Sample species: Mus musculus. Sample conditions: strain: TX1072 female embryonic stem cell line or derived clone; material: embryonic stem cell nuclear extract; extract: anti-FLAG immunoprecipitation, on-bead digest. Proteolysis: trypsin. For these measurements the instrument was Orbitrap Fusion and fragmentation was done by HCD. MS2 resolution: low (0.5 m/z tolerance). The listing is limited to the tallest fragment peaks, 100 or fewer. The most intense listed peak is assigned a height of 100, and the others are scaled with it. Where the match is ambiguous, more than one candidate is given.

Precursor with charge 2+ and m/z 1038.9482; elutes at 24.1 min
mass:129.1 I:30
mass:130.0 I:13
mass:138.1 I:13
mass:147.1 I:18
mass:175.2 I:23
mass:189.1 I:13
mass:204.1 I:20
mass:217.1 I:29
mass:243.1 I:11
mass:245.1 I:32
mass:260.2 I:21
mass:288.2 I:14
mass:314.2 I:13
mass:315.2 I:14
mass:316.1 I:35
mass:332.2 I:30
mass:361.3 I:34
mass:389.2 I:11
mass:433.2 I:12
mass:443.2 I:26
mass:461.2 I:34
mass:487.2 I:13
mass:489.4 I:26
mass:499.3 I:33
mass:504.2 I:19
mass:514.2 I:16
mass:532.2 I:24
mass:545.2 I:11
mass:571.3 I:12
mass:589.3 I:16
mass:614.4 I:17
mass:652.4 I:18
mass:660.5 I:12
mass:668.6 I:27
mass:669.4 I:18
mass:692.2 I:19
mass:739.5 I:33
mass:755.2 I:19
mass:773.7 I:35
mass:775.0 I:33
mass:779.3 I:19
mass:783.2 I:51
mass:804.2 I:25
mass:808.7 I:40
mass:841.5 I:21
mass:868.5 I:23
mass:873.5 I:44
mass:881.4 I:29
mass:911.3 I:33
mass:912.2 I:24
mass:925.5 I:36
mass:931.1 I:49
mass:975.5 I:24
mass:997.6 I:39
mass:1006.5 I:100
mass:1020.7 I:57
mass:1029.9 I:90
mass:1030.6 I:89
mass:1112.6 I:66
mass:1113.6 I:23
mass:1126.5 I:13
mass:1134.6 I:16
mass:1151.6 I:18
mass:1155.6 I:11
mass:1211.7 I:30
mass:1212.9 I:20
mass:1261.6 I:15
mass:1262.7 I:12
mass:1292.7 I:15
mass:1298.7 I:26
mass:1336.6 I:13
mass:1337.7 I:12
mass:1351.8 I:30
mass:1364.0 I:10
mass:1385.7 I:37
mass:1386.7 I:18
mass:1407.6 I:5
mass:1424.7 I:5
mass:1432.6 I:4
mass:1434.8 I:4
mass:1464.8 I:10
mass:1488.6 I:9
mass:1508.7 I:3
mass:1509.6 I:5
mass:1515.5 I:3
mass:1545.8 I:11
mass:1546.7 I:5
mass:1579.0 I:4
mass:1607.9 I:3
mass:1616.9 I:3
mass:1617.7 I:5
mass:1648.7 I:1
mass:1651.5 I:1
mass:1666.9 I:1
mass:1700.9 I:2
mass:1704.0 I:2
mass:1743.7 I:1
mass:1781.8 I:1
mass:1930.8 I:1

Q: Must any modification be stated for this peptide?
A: Nope.

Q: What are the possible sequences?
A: SEDEAGCSSVDEESYKTLK
ID confidence: very high
Other candidates: none

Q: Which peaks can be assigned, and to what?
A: 147.1 (y_1), 260.2 (y_2), 361.3 (y_3), 489.4 (y_4), 652.4 (y_5), 739.5 (y_6), 868.5 (y_7), 997.6 (y_8), 1112.6 (y_9), 1211.7 (y_10), 1298.7 (y_11), 1385.7 (y_12), 1488.6 (y_13), 1545.8 (y_14), 773.7 (y_14 2+), 1616.9 (y_15), 873.5 (y_16 2+), 931.1 (y_17 2+), 217.1 (b_2), 332.2 (b_3), 461.2 (b_4), 532.2 (b_5), 589.3 (b_6), 692.2 (b_7), 779.3 (b_8), 1930.8 (b_18), 129.1 (y_1-H2O), 243.1 (y_2-NH3), 314.2 (b_3-H2O), 443.2 (b_4-H2O), 514.2 (b_5-H2O), 571.3 (b_6-H2O), 1407.6 (b_14-H2O), 189.1 (a_2), 433.2 (a_4), 504.2 (a_5), 1029.9 (p-H2O 2+), 1113.6 (y_9 iso1), 1212.9 (y_10 iso1), 1386.7 (y_12 iso1), 1546.7 (y_14 iso1)

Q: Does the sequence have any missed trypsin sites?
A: 1 missed, following K16.

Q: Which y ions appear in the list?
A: y1, y2, y3, y4, y5, y6, y7, y8, y9, y10, y11, y12, y13, y14, y15, y16 and y17.